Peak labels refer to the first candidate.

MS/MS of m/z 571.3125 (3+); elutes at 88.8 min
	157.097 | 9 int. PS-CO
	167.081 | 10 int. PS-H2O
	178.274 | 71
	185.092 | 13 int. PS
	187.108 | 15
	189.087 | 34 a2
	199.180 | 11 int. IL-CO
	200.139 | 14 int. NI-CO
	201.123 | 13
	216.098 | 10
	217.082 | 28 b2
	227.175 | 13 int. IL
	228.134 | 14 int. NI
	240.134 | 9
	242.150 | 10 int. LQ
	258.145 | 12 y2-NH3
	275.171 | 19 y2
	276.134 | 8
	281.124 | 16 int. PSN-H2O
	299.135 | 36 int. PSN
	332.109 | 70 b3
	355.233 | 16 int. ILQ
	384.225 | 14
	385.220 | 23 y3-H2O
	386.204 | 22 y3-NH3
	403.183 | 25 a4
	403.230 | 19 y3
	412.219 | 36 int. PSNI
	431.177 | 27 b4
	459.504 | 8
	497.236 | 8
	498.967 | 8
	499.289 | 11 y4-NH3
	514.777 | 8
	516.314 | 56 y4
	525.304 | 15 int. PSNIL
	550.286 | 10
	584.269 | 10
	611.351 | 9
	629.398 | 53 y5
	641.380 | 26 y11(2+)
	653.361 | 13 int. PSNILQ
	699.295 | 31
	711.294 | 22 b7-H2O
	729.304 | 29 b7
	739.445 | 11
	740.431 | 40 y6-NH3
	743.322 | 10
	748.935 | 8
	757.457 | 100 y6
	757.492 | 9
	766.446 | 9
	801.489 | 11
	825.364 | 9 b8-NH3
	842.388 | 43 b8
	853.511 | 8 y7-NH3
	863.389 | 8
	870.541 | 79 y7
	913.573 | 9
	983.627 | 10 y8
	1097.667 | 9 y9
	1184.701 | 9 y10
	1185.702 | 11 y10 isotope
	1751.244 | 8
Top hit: SEDVPSNILQLLQQK, probability 99%
Modified residues: none
Chemical formula: C74H126N20O26
Precursor mass error: +0.3 ppm
Intensity explained: 76%
Bonds covered: 12 of 14
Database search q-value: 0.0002
Species: Saccharomyces cerevisiae
Precursor neutral mass: 1710.916 Da
Residues the ladder does not order: S1-E2, Q14-K15

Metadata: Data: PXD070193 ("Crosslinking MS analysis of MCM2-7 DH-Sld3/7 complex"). Sample origin: Saccharomyces cerevisiae. Sample details: run type: fraction series; material: purified MCM2-7 double hexamer-Sld3/Sld7 protein complex; treatment: BS3 crosslinking; dose: 5 mM BS3; extract: tryptic peptides, size exclusion enriched crosslinked peptides; fraction: SEC fraction 10. Digest: trypsin. Spectra from Orbitrap Fusion Lumos.